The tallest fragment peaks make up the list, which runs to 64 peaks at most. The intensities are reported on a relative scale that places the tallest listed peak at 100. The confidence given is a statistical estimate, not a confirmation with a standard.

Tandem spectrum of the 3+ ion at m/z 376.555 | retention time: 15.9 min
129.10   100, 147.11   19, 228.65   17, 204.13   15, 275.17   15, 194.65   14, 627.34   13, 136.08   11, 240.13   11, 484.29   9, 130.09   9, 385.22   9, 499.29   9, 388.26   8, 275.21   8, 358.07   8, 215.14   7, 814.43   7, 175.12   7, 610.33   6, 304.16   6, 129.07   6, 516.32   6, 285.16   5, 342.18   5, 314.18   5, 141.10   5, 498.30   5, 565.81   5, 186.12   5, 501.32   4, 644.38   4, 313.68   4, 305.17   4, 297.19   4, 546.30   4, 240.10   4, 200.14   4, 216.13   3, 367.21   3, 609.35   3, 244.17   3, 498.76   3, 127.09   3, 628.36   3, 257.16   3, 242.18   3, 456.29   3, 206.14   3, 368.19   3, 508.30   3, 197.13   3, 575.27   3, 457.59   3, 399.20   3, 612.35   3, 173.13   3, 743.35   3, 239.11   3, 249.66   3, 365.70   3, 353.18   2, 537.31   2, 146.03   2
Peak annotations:
  147.11 y1
  204.13 y2
  275.17 y3
  388.26 y4
  516.32 y5
  644.38 y6
  200.14 b2
  257.16 b3
  385.22 b5
  484.29 b6
  612.35 b7
  129.10 y1-H2O
  130.09 y1-NH3
  186.12 y2-H2O
  499.29 y5-NH3
  627.34 y6-NH3
  240.13 b3-NH3
  367.21 b5-H2O
  368.19 b5-NH3
  456.29 a6
  285.16 internal-GVQ
  314.18 internal-KGAG
Rank 1: AKGAGVQQLAGK [almost certain]
Modified residues: none | Chemical formula: C48H86N16O15 | Backbone bonds with an ion: 9 of 11 | Source protein: Ribosomal RNA processing 1 (Rrp1, A0A3L7IEK8) | Residues: 419-430 | Organism: Cricetulus griseus | Precursor neutral mass: 1126.643 Da

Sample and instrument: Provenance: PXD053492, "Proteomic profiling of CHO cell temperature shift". Sample from Cricetulus griseus. The proteins had been digested by trypsin. The peptide ions were fragmented by HCD; the mass spectrometer was Orbitrap Eclipse.